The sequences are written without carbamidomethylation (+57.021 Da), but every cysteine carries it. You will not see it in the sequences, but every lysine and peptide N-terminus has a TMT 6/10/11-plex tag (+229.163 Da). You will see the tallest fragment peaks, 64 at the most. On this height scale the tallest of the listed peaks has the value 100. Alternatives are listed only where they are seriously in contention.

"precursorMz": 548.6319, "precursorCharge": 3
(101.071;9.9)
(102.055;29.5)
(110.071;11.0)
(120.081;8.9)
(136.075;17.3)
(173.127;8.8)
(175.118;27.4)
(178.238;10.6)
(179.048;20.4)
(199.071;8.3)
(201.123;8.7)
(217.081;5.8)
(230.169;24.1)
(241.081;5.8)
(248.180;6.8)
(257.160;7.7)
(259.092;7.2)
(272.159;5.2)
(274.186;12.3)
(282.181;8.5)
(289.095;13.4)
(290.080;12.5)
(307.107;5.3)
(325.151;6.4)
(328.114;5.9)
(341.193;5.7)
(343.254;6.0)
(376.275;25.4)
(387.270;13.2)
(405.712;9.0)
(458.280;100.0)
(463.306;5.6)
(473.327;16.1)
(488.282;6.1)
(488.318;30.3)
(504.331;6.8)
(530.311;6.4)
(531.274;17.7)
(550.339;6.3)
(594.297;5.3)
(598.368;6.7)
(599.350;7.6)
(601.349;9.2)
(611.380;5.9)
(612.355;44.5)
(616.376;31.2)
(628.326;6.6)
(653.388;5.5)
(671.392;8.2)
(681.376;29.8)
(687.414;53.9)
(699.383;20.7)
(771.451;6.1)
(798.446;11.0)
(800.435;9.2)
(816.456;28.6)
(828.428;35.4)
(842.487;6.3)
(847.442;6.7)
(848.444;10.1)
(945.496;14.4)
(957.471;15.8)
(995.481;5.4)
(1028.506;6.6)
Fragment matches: y1 175.118 | y2 274.186 | y3 387.270 | y4 488.318 | y5 616.376 | y6 687.414 | y7 816.456 | y8 945.496 | b1 343.254 | b2 458.280 | b4 612.355 | b5 699.383 | b6 828.428 | b7 957.471 | b8 1028.506 | y2-NH3 257.160 | y5-H2O 598.368 | y5-NH3 599.350 | y7-H2O 798.446 | b5-H2O 681.376 | a5 671.392 | a6 800.435 | internal SE-H2O 199.071 | internal SE 217.081 | internal EE-H2O 241.081 | internal EE 259.092 | imm(Q) 101.071 | imm(E) 102.055 | cleaved tag 230.169
Proposed sequence: LDPGSEEAQTLVR [confident, 99%]
Modified residues: only the fixed ones
Calculated mass: 1642.8729 Da
Explained intensity: 65%
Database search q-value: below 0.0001
Observed mass: 1642.874 Da
Residues the ladder does not order: P3-G4

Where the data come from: The sample originates from Felis catus. Conditions of this sample: material: kidney cortex. Digest: trypsin. Spectra from Orbitrap Fusion Lumos.